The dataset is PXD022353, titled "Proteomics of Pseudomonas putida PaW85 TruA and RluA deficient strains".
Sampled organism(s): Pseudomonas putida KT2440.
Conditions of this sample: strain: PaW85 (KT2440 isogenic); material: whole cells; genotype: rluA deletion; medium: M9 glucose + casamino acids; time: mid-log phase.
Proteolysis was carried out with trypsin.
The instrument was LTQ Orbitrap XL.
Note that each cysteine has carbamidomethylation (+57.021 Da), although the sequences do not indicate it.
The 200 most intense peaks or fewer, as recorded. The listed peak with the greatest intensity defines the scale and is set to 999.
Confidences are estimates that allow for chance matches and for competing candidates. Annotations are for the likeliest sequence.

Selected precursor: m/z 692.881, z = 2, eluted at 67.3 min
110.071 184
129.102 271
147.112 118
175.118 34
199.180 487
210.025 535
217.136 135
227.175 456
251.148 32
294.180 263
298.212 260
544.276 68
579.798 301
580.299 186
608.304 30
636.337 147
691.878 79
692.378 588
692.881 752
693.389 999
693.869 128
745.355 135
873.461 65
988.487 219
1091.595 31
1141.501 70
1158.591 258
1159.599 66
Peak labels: y1 147.11, y2 294.18, y5 608.30, y6 745.36, y7 873.46, y8 988.49, y9^2 544.28, y10 1158.59, y10^2 579.80, y11^2 636.34, b2 227.18, b3 298.21, b10 1091.60, y1-H2O 129.10, a2 199.18, precursor^2 692.88, imm(H) 110.07, y10^2 M+1 580.30, precursor^2 M+1 693.39, y10 M+1 1159.60
Best hit: LLAVDKHNAEFK
Certainty: 99%
Modified residues: none; Cleavages seen: 9 of 11; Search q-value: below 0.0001; Protein match: Uncharacterized protein (PP_1878, Q88LQ1); Residues: 79-90; Organism: Pseudomonas putida